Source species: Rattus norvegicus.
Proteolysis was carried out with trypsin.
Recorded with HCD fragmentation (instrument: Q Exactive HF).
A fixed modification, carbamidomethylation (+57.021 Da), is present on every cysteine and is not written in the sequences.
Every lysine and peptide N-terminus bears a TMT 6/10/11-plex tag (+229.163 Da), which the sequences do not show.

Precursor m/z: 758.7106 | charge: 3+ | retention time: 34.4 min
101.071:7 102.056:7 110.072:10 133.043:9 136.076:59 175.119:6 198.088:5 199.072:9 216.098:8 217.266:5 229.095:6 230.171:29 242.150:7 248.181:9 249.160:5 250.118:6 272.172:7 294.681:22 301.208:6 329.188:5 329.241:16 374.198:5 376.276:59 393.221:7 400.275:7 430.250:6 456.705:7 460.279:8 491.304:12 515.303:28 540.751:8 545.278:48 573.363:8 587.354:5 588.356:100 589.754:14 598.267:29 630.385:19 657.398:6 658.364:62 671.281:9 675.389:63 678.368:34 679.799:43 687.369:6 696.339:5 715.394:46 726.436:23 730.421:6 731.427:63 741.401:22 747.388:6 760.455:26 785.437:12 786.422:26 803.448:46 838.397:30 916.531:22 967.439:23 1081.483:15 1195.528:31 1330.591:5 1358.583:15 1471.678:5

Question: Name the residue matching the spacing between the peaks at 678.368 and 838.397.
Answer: The spacing of 160.029 matches cysteine (C) with carbamidomethylation, whose residue mass is 160.031.

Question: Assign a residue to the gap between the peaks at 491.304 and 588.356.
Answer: Difference 97.052, in line with proline (P) (residue mass 97.053).

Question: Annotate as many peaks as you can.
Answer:
y1 376.276
y2 491.304
y3 588.356
y3 2+ 294.681
y4 675.389
y5 803.448
y6 916.531
b1 329.241
b2 400.275
b3 515.303
b4 678.368
b5 838.397
b6 967.439
b7 1081.483
b8 1195.528
b9 1358.583
b10 1471.678
y4-NH3 658.364
y5-H2O 785.437
y5-NH3 786.422
y5-H2O 2+ 393.221
a9 1330.591
int(QS-H2O) 198.088
int(QS) 216.098
int(NN) 229.095
int(IQ) 242.150
immonium Q 101.071
immonium E 102.056
immonium C(cam) 133.043
immonium Y 136.076
tag ion 230.171

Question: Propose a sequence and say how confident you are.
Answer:
* VADYCENNYIQSPDK	99%

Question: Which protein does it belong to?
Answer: Abl-interactor 2 (Abi2, A0ABK0L5F0), residues 29 to 43.

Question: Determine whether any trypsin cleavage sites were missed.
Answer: Missed sites: 0.

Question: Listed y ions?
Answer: y1, y2, y3, y4, y5 and y6.

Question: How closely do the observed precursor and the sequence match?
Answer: Expected m/z 758.7086; deviation +2.6 ppm.